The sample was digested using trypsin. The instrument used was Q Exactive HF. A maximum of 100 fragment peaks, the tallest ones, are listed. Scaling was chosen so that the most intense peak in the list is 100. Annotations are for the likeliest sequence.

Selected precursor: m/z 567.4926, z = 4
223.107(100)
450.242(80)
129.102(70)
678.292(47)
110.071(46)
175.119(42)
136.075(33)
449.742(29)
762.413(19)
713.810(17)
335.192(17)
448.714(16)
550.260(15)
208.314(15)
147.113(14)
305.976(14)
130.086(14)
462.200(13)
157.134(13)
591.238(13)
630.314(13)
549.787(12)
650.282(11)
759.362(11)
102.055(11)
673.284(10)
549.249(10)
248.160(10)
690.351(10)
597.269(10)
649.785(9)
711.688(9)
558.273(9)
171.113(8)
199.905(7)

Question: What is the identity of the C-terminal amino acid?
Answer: Residue: lysine (K).

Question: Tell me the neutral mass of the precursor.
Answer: (m/z − 1.00728) × 4 = 2265.941 Da.

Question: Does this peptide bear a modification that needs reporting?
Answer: Yes, report oxidation on M4.

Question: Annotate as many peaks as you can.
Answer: imm(E) at 102.06 | imm(H) at 110.07 | y1-H2O at 129.10 | y1-NH3 at 130.09 | imm(Y) at 136.08 | y1 at 147.11 | a2 at 223.11 | y2 at 248.16 | y3 at 335.19 | y8^2+ at 448.71 | internal KM(ox)AD at 462.20 | b5 at 597.27 | y6 at 630.31 | y12^2+ at 649.79 | y12^2+ 13C at 650.28 | y13^2+ at 678.29 | y14^2+ at 713.81 | y7 at 759.36

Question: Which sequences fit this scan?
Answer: SYKM(ox)ADEAGSEADHEGTHSTK
Reliability: 99%

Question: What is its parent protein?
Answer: Fibrinogen alpha chain (FGA, P02671), residues 600 to 620.